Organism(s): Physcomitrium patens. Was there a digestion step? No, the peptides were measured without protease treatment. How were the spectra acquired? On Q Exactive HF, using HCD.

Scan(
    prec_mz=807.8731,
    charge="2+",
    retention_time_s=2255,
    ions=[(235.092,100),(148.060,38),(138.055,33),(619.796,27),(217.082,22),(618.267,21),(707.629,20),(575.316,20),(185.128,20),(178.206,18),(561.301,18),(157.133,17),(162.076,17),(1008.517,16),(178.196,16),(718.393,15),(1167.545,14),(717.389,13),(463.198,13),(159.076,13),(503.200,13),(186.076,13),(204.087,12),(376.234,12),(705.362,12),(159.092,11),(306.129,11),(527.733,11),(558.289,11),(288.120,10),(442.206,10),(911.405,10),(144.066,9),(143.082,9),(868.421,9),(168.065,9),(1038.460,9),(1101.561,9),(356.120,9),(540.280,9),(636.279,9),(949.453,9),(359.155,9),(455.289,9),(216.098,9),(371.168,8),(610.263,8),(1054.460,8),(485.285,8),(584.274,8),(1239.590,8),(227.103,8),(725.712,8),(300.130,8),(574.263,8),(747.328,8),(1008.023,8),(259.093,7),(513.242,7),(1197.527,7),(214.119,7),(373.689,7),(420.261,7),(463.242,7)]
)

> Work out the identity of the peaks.
148.060 = y1, 157.133 = a2, 185.128 = b2, 214.119 = int AAA, 217.082 = y2-18, 235.092 = y2, 288.120 = y3-18, 300.130 = int GGGQ, 306.129 = y3, 359.155 = y4-18, 540.280 = b6-18, 558.289 = b6, 705.362 = b7, 747.328 = y9, 868.421 = b8, 1167.545 = b12, 1197.527 = y13-18

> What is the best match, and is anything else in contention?
1. AISQGTFYGGGQAAASE	0.99

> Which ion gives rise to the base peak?
m/z 235.092 corresponds to y2, i.e. the last 2 residues (SE), charge 1+.

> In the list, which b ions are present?
b2, b6, b7, b8 and b12.

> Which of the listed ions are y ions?
y1, y2, y3 and y9.

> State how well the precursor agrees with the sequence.
Theoretical m/z = 807.8734, thus error = -0.3 ppm.